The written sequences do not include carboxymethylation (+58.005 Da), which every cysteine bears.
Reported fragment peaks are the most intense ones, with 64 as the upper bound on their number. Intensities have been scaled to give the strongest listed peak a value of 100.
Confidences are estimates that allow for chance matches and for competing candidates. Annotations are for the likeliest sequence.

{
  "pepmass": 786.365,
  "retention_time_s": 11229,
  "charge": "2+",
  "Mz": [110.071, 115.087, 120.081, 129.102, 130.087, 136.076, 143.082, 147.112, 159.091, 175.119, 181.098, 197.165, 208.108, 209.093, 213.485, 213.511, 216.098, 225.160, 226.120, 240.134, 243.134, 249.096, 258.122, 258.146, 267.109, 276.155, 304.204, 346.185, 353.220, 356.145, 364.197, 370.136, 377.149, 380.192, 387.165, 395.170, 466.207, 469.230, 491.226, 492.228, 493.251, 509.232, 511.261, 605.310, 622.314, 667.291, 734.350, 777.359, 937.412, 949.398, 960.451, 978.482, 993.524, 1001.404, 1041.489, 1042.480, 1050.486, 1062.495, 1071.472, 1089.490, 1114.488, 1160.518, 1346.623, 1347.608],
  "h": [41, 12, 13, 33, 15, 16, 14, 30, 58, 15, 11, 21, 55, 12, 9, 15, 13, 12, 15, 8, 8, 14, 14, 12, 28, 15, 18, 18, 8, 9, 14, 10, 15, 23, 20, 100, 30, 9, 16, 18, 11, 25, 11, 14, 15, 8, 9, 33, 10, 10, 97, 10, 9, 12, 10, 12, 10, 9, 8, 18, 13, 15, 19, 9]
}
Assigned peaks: 147.11 is y1 +K; 276.16 is y2 +E; 492.23 is y4 +SE; 605.31 is y5 +L; 734.35 is y6 +E; 960.45 is y8 +PE; 1089.49 is y9 +E; 1160.52 is y10 +A; 1346.62 is y11 +W; 226.12 is b2 +QP; 129.10 is y1-H2O; 130.09 is y1-NH3; 258.15 is y2-H2O; 1071.47 is y9-H2O; 208.11 is b2-H2O; 209.09 is b2-NH3; 395.17 is b3-NH3; 466.21 is b4-NH3; 949.40 is b8-H2O; 1062.50 is b9-H2O; 777.36 is precursor-H2O++; 243.13 is internal-EL; 258.12 is internal-WA; 356.15 is internal-EPE; 387.17 is internal-WAE; 469.23 is internal-PEEL; 159.09 is immonium W
Interpretation: QPWAEPEELSEEK
Assignment confidence: very strong
Modified residues: none
Cleavages seen: 9 of 12
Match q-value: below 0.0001
Protein: Vesicular glutamate transporter 1 (SLC17A7, F7EIW8)
Observed mass: 1570.715 Da

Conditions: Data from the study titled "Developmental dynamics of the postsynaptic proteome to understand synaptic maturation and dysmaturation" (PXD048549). Species listed for the study: Callithrix jacchus and Mus musculus. The sample: health: normal; time: adult; extract: postsynaptic density fraction. The protein sample was treated with trypsin for digestion. The spectra come from Q Exactive HF-X, and fragmentation was by HCD.